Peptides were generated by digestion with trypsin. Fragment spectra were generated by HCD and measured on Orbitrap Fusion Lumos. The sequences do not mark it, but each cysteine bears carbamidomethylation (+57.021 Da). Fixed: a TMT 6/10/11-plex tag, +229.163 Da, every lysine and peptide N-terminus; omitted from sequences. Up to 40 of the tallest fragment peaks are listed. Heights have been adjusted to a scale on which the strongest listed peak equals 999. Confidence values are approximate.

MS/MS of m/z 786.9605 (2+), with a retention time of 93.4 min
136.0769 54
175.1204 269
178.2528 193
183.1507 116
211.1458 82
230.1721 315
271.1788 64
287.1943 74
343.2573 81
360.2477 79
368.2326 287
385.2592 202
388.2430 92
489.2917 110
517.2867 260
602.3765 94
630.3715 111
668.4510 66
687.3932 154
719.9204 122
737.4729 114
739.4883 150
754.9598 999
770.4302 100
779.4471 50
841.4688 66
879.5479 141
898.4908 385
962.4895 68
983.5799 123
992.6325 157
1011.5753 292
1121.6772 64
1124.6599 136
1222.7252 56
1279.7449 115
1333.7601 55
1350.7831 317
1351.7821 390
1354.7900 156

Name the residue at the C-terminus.
The residue is arginine (R).

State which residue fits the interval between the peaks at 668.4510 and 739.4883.
Observed difference: 71.0373. Matching residue: alanine (A). Residue mass: 71.0371.

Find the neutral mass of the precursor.
Neutral mass: 1571.906 Da; formula: (m/z − 1.00728) × 2.

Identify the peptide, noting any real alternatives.
GTELGM[Oxidation]AGLIPLR - 0.99

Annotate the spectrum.
175.1204 = y1 +R; 385.2592 = y3 +PL; 668.4510 = y6 +GLI; 739.4883 = y7 +A; 287.1943 = b1 +G; 388.2430 = b2 +T; 517.2867 = b3 +E; 630.3715 = b4 +L; 687.3932 = b5 +G; 962.4895 = b8 +M[Oxidation]AG; 271.1788 = y2-NH3; 368.2326 = y3-NH3; 879.5479 = y9-CH4SO; 992.6325 = y10-CH4SO; 1121.6772 = y11-CH4SO; 1222.7252 = y12-CH4SO; 770.4302 = b6-CH4SO; 841.4688 = b7-CH4SO; 898.4908 = b8-CH4SO; 1011.5753 = b9-CH4SO; 1124.6599 = b10-CH4SO; 360.2477 = a2; 489.2917 = a3; 602.3765 = a4; 754.9598 = p-CH4SO^2; 230.1721 = tag ion

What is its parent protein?
Ribosomal RNA small subunit methyltransferase E (Dhaf_4296, B8FUN1), residues 95 to 107.

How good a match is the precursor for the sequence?
Against the calculated m/z of 786.9527, the error is +9.9 ppm.

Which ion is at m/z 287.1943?
The signal at m/z 287.1943 is annotated b1: the first residue (G), charge 1+.